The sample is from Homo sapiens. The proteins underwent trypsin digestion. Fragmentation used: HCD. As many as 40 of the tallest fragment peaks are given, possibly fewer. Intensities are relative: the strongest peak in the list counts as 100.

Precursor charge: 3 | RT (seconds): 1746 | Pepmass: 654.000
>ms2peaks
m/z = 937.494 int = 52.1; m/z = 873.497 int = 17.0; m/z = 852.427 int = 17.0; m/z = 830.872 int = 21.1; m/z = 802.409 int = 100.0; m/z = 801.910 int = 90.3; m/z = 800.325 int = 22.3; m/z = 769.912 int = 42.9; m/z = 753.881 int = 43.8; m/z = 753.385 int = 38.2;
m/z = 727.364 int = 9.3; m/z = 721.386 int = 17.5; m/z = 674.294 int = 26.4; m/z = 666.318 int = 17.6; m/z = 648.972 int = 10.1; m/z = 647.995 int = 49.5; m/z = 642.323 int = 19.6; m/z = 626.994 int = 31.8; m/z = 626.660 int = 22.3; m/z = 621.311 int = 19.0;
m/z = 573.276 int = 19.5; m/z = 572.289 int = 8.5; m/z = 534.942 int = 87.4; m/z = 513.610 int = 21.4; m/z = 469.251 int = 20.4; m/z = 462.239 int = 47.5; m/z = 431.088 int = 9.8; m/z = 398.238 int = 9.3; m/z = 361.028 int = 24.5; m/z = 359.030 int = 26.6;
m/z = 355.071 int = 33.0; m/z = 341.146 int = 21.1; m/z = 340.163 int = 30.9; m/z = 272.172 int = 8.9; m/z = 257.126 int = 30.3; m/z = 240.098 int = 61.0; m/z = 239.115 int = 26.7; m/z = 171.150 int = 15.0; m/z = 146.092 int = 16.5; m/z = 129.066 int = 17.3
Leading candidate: QQTPPSQQQPLHQPAM(ox)K
Confidence: 0.90
Bonds covered: 6 of 16 | Taxon: Homo sapiens | Measured neutral mass: 1958.978 Da | Order not shown by the fragments: P5-Q9, P10-L11, H12-Q13, P14-K17
Matched peaks: y_4 = 462.24, y_6 = 727.36, y_8 = 937.49, y_8²⁺ = 469.25, y_13²⁺ = 753.39, y_14²⁺ = 801.91, y_14³⁺ = 534.94, y_15²⁺ = 852.43, b_2 = 257.13, y_4-CH4SO = 398.24, y_5-NH3 = 573.28, y_8-CH4SO = 873.50, y_13-CH4SO²⁺ = 721.39, y_14-CH4SO²⁺ = 769.91, b_2-H2O = 239.12, b_2-NH3 = 240.10, b_3-H2O = 340.16, b_3-NH3 = 341.15, parent-H2O³⁺ = 648.00, internal PPSQQQ = 666.32, y_13²⁺ isotope = 753.88, y_14²⁺ isotope = 802.41